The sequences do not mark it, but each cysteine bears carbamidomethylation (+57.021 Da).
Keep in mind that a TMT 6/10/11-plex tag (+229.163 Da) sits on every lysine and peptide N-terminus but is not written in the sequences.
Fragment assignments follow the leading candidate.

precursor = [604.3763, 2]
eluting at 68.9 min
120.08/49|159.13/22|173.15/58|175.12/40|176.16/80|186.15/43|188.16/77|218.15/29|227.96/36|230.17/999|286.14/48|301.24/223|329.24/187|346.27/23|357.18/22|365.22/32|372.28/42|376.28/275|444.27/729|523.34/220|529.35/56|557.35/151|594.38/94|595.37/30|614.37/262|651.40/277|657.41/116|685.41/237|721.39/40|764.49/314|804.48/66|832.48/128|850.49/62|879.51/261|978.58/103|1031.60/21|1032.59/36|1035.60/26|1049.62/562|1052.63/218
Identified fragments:
376.28: y_1
523.34: y_2
594.38: y_3
651.40: y_4
764.49: y_5
879.51: y_6
329.24: b_1
444.27: b_2
557.35: b_3
614.37: b_4
685.41: b_5
832.48: b_6
301.24: a_1
529.35: a_3
657.41: a_5
804.48: a_6
595.37: parent-H2O²⁺
286.14: int DLG
357.18: int DLGA
120.08: imm(F)
230.17: cleaved tag
ID: VDLGAFK
ID confidence: secure
Modified residues: only the fixed ones | Precursor mass error: +0.2 ppm | Cleavages seen: 6 of 6 | Species: Drosophila melanogaster

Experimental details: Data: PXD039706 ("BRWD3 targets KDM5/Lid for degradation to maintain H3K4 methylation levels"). Biological source: Drosophila melanogaster. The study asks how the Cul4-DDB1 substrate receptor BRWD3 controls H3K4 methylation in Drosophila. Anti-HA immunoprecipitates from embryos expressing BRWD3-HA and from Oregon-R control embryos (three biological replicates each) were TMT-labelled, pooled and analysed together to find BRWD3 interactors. Conditions of this sample: material: embryos; time: 18-24 h after egg laying; extract: anti-HA immunoprecipitation; mixed conditions: BRWD3-HA IP and Oregon-R control IP, 3 replicates each. Protease: trypsin. MS2 spectra: HCD, acquired on Orbitrap Fusion.